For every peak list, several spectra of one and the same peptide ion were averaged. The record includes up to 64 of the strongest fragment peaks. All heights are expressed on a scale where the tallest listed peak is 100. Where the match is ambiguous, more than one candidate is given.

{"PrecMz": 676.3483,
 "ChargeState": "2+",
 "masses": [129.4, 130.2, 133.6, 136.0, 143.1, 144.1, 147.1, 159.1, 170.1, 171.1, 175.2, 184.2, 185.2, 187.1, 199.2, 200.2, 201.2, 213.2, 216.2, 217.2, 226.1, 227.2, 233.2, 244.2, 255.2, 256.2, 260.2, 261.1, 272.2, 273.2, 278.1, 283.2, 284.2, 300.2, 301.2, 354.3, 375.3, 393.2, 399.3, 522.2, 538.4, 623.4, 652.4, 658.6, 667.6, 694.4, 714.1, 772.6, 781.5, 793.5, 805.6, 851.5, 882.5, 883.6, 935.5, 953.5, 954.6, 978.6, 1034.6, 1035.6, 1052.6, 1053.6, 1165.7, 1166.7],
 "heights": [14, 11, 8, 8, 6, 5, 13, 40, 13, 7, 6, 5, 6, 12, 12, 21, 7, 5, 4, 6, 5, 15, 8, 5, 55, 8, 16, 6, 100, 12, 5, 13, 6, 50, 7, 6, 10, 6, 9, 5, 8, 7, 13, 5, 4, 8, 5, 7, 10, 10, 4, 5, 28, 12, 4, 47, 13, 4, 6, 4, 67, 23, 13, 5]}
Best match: WLVATENYDIK
P(correct): 99%
Elemental formula: C63H94N14O19; Theoretical neutral mass: 1350.6820 Da; Share of listed intensity explained: 55%; Residues whose order the peaks leave open: none
Assignments:
- 272.2: a2
- 1052.6: y9
- 300.2: b2
- 953.5: y8
- 882.5: y7
- 1053.6: y9 13C
- 260.2: y2
- 954.6: y8 13C
- 147.1: y1
- 652.4: y5
- 1165.7: y10
- 283.2: b2-NH3
- 883.6: y7 13C
- 130.2: y1-NH3
- 781.5: y6
- 375.3: y3
- 399.3: b3
- 538.4: y4
- 1034.6: y9-H2O
- 1166.7: y10 13C
- 935.5: y8-H2O

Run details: The sample under study is from Zea mays. Method used for fragmentation: HCD. Fragments were measured at unit resolution, so match them within 0.5 m/z.